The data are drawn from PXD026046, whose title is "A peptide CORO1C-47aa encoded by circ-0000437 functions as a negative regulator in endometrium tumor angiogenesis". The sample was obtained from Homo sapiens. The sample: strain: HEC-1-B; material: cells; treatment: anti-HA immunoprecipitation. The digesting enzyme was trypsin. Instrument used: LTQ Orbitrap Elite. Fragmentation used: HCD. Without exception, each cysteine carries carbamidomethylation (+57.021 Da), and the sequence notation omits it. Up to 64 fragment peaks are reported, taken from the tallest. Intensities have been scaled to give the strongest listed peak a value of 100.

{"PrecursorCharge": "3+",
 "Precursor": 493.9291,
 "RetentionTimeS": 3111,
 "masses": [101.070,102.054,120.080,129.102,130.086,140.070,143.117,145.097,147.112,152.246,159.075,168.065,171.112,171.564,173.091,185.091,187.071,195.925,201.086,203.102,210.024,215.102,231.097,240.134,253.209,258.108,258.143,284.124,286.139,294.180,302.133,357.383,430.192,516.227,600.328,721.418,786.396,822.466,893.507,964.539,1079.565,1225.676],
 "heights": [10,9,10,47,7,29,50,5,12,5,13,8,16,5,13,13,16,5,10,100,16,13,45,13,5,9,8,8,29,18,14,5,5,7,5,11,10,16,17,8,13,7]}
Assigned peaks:
102.05,imm E
120.08,imm F
129.10,y1-H2O
130.09,y1-NH3
143.12,int AV-CO
145.10,int AT-CO
147.11,y1
159.08,int DA-CO
171.11,int AV
173.09,int AT
187.07,int DA
201.09,int EA
203.10,a2
215.10,int VD
231.10,b2
240.13,int EK-H2O
258.11,int DAA
258.14,int EK
284.12,b3-H2O
286.14,int AVD
294.18,y2
302.13,b3
516.23,b5
721.42,y6
822.47,y7
893.51,y8
964.54,y9
1079.57,y10
Sequence: TEAVDAATAEKVFK
How sure: confident
Runners-up: nothing close
PTMs: none
Error: +2.6 ppm
Bond coverage: 9 of 13
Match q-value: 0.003
Measured neutral mass: 1478.765 Da
Termini: one end was not made by the enzyme